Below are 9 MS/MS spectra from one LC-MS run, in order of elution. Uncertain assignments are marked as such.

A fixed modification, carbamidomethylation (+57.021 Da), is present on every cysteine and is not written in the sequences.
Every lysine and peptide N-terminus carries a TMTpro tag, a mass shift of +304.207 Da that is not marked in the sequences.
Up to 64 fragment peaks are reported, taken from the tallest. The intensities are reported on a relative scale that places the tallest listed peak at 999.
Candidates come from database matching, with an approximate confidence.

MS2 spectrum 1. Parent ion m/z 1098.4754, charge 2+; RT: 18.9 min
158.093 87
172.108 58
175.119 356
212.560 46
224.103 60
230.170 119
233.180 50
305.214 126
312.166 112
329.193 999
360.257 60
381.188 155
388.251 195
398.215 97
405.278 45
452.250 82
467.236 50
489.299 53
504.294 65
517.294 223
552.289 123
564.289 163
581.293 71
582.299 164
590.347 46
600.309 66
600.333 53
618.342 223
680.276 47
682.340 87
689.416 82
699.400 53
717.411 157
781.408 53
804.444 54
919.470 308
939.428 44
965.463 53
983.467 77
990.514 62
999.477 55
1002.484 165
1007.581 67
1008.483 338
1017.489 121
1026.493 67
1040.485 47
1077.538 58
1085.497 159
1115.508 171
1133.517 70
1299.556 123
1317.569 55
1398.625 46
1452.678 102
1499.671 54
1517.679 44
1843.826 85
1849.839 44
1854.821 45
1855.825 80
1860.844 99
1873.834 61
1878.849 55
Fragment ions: 175.12: y1 +R | 329.19: y3 +PG | 600.31: y6 +PSS | 1133.52: y12 | 452.25: b1 +M(ox) | 581.29: b2 +E | 682.34: b3 +T | 781.41: b4 +V | 158.09: y1-NH3 | 312.17: y3-NH3 | 398.22: y4-H2O | 582.30: y6-H2O | 1115.51: y12-H2O | 1317.57: y14-H3PO4 | 1517.68: y16-H3PO4 | 517.29: b2-CH4SO | 618.34: b3-CH4SO | 717.41: b4-CH4SO | 965.46: b6-H3PO4 | 305.21: cleaved tag
Likeliest peptide: M(ox)ETVS(ph)N(deam)ASSSSNPSSPGR
Probability correct: 0.65
Next best: -

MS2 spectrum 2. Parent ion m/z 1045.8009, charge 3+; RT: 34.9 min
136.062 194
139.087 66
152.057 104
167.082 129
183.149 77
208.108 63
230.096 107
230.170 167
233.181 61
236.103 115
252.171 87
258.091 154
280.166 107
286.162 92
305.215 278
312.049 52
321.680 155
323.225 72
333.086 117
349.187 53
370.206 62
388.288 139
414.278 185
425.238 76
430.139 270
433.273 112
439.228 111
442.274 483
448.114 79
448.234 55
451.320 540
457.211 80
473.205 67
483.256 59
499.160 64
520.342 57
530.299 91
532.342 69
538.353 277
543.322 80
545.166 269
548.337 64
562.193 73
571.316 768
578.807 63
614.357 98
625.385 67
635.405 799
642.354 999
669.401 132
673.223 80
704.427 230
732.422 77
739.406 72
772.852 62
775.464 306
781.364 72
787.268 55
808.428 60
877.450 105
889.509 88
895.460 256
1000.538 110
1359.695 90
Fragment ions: 451.32: y1 +K | 538.35: y2 +S | 635.41: y3 +P | 442.27: b1 +H | 571.32: b2 +E | 286.16: b2^2 | 642.35: b3 +A | 321.68: b3^2 | 739.41: b4 +P | 370.21: b4^2 | 520.34: y2-H2O | 704.43: y4-H3PO4 | 775.46: y5-H3PO4 | 889.51: y6-H3PO4 | 781.36: y12-H3PO4^2 | 808.43: b5-H2O | 895.46: b6-H3PO4 | 448.23: b6-H3PO4^2 | 414.28: a1 | 543.32: a2 | 614.36: a3 | 230.10: internal PC-CO | 258.09: internal PC | 333.09: internal CGD | 430.14: internal PCGD | 448.11: internal CGDD | 483.26: internal PLSGQ | 545.17: internal PCGDD | 673.22: internal PCGDDQ | 305.22: cleaved tag
Likeliest peptide: HEAPSS(ph)PLSGQPCGDDQNAS(ph)PSK at M+1
Probability correct: 0.75
Next best: HEAPS(ph)SPLSGQPCGDDQNAS(ph)PSK at M+1 - 0.15
Localization is not certain.
Source protein: Nuclear receptor corepressor 1 (Ncor1, Q60974)
Location: 153-175

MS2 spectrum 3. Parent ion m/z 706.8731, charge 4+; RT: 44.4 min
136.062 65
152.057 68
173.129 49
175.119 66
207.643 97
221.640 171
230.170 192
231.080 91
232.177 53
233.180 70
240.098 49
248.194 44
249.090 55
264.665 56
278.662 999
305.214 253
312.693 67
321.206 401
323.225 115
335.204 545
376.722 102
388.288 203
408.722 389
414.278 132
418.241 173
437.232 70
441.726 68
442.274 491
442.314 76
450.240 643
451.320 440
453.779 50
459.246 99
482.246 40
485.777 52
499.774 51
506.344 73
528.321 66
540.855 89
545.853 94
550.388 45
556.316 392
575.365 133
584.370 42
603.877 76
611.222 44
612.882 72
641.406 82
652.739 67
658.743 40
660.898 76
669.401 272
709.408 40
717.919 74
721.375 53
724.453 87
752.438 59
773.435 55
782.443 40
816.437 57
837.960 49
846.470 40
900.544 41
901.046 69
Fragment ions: 451.32: y1 +K | 442.31: y2^2 +K | 506.34: y3^2 +Q | 442.27: b1 +H | 221.64: b1^2 | 556.32: b2 +N | 278.66: b2^2 | 669.40: b3 +L | 335.20: b3^2 | 816.44: b4 +M(ox) | 408.72: b4^2 | 459.25: b5^2 +T | 540.86: y4-H3PO4^2 | 584.37: y5-H3PO4^2 | 612.88: y6-H3PO4^2 | 752.44: b4-CH4SO | 450.24: b5-H2O^2 | 499.77: b6-H2O^2 | 414.28: a1 | 528.32: a2 | 641.41: a3 | 231.08: internal M(ox)T-H2O | 249.09: internal M(ox)T | 305.21: cleaved tag
Likeliest peptide: HNLM(ox)TVEQNNGSS(ph)QKK at M+1
Probability correct: 0.70
Next best: HNLM(ox)TVEQNNGS(ph)SQKK at M+1 - 0.10; HNLM(ox)T(ph)VEQNNGSSQKK at M+1 - 0.10
Localization is not certain.

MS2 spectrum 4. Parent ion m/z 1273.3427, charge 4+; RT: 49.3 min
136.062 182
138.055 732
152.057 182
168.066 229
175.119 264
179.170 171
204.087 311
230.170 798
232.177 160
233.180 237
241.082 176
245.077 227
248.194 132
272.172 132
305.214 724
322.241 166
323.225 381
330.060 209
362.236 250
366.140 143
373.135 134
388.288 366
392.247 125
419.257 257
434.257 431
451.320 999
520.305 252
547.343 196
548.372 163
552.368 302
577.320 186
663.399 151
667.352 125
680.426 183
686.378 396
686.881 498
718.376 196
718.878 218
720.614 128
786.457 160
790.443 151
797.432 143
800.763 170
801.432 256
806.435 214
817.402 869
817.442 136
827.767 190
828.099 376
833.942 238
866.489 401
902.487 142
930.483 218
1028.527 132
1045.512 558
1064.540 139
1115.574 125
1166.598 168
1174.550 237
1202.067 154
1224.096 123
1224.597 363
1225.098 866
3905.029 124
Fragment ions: 451.32: y1 +K | 552.37: y2 +T | 680.43: y3 +Q | 866.49: y5 +GE | 362.24: b1 +G | 419.26: b2 +G | 520.31: b3 +T | 663.40: y3-NH3 | 1064.54: y14-NH3^2 | 305.21: cleaved tag
Likeliest peptide: GGTMT(ph)DLDEQDDESMETTGKDEDENSTGNKGEQTK at M+1
Probability correct: 0.55
Next best: -

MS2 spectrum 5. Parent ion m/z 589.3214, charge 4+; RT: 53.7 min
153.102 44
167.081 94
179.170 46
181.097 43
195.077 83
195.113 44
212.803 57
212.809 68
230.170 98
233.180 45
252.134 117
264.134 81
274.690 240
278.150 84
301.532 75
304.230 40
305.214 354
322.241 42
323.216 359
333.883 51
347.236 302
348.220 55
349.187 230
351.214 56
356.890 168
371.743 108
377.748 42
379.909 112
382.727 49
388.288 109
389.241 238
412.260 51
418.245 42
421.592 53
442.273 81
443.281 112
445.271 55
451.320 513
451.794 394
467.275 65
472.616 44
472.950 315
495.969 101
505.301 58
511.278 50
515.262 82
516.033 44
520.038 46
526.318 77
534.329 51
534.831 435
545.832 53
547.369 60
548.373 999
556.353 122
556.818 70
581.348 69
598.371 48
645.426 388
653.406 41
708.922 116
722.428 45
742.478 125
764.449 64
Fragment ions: -
Likeliest peptide: unassigned

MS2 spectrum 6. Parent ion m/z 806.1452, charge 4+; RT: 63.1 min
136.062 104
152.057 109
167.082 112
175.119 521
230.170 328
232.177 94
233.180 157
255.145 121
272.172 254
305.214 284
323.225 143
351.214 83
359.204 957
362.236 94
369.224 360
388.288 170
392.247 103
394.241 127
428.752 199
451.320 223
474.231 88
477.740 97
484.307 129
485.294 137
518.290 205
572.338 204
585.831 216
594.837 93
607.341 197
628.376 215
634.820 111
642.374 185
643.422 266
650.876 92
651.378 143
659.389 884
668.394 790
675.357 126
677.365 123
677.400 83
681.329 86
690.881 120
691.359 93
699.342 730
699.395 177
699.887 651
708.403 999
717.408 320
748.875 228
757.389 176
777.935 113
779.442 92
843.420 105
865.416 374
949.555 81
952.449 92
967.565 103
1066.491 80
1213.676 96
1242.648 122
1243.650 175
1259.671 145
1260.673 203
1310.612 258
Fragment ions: 175.12: y1 +R | 272.17: y2 +P | 359.20: y3 +S | 474.23: y4 +D | 699.34: y6 +PQ | 484.31: b3^2 +KTE | 1213.68: b5 +MD | 607.34: b5^2 | 255.15: y2-NH3 | 681.33: y6-H2O | 865.42: y8-H3PO4 | 952.45: y9-H3PO4 | 1066.49: y10-H3PO4 | 1310.61: y12-H3PO4 | 305.21: cleaved tag
Likeliest peptide: KTEMDKS(ph)PFNSPS(ph)PQDSPR at M+1
Probability correct: 0.95
Next best: -
Modifications: phosphorylation on S7 and phosphorylation on S13
Backbone bonds with an ion: 7 of 18
Source protein: Nuclear factor 1 C-type (Nfic, P70255)
Location: 327-345
Residues the ladder does not order: K1-E3, M4-D5, K6-S13, P14-Q15

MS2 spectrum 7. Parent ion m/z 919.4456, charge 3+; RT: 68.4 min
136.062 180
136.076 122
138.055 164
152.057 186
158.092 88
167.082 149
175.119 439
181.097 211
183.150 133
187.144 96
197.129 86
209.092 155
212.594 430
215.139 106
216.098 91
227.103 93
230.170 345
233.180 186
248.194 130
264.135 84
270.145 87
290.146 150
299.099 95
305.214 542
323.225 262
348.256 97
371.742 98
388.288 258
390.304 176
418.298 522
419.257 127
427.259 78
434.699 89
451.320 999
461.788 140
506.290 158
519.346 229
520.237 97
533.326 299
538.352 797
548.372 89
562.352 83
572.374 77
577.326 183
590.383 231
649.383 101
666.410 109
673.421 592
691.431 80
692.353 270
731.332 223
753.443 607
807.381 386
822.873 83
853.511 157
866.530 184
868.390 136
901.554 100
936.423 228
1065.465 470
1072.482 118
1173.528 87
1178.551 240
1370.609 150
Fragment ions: 451.32: y1 +K | 538.35: y2 +S | 666.41: y3 +Q | 753.44: y4 +S | 866.53: y5 +L | 419.26: b1 +N | 506.29: b2 +S | 577.33: b3 +A | 692.35: b4 +D | 807.38: b5 +D | 936.42: b6 +E | 1065.47: b7 +E | 1178.55: b8 +L | 649.38: y3-NH3 | 305.21: cleaved tag
Likeliest peptide: NSADDEELTNDS(ph)LTLSQSK at M+1
Probability correct: 0.45
Next best: NSADDEELTNDSLT(ph)LSQSK at M+1 - 0.30; NSADDEELT(ph)NDSLTLSQSK at M+1 - 0.20
Localization is not certain.
Source protein: PHD finger protein 14 (Phf14, Q9D4H9)
Location: 272-290

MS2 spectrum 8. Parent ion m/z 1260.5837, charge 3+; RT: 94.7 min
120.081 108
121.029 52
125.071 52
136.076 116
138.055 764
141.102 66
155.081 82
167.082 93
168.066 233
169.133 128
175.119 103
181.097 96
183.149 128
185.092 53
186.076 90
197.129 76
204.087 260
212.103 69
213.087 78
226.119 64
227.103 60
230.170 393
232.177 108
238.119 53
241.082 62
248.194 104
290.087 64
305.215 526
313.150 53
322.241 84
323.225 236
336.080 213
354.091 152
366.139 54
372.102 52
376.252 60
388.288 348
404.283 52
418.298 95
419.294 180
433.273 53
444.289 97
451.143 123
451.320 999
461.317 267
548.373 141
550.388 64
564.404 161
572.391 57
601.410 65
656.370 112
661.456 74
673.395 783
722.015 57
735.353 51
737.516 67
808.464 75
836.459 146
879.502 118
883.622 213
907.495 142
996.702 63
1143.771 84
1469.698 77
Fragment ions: 451.32: y1 +K | 883.62: y2 +K | 996.70: y3 +I | 1143.77: y4 +F | 572.39: y4^2 | 461.32: b1 +R | 673.40: b3 +PD | 836.46: b4 +Y | 907.50: b5 +A | 656.37: b3-NH3 | 808.46: a4 | 879.50: a5 | 120.08: immonium F | 136.08: immonium Y | 305.22: cleaved tag
Likeliest peptide: RPDYAPM(ox)ES(ph)S(ph)DEEDEEFQFIKK at M+1
Probability correct: 0.55
Next best: RPDYAPM(ox)ES(ph)S(ph)DEEDEEFQ(deam)FIKK - 0.25; RPDYAP(ox)MES(ph)S(ph)DEEDEEFQFIKK at M+1 - 0.05
Source protein: Microfibrillar-associated protein 1A (Mfap1a, C0HKD8)
Location: 44-65

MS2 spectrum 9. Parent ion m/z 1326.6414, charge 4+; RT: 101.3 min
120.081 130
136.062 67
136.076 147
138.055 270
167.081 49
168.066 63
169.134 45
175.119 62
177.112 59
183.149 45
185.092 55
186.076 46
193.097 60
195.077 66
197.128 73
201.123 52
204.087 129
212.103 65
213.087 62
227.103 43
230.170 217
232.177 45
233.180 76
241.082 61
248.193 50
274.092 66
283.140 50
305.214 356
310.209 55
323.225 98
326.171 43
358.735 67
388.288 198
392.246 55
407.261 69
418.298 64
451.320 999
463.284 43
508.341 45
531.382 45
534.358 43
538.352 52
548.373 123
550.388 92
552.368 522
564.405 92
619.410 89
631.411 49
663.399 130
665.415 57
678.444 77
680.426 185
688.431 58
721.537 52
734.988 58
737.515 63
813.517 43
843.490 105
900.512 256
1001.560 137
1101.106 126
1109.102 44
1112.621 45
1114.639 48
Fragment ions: 451.32: y1 +K | 552.37: y2 +T | 680.43: y3 +Q | 843.49: y4 +Y | 900.51: y5 +G | 1001.56: y6 +T | 1114.64: y7 +L | 737.52: b1 +K | 678.44: b4^2 +KGE | 734.99: b5^2 +L | 1101.11: b11^2 | 534.36: y2-H2O | 663.40: y3-NH3 | 136.08: immonium Y | 305.21: cleaved tag
Likeliest peptide: KKGELMENDQDAM(ox)EYS(ph)S(ph)EEEEVDLQTALTGYQTK at M+1
Probability correct: 0.20
Next best: KKGELMENDQDAM(ox)EYS(ph)SEEEEVDLQT(ph)ALTGYQTK at M+1 - 0.15; KKGELMENDQDAM(ox)EYSS(ph)EEEEVDLQT(ph)ALTGYQTK at M+1 - 0.15; KKGELMENDQDAM(ox)EY(ph)SS(ph)EEEEVDLQTALTGYQTK at M+1 - 0.10
Localization is not certain.

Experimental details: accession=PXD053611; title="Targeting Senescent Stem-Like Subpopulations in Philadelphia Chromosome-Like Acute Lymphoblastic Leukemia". The sample derives from Mus musculus. Sample details: run type: fraction series; material: leukemia cells from xenograft; health: CRLF2-rearranged Ph-like B-cell acute lymphoblastic leukemia; treatment: ruxolitinib in vivo; extract: TiO2 phosphopeptide enrichment; mixed channels: ruxolitinib 0, 3, 7, 28, 56 days in two xenograft models; fraction: 15. Proteolysis: trypsin. Setup: Q Exactive HF, HCD.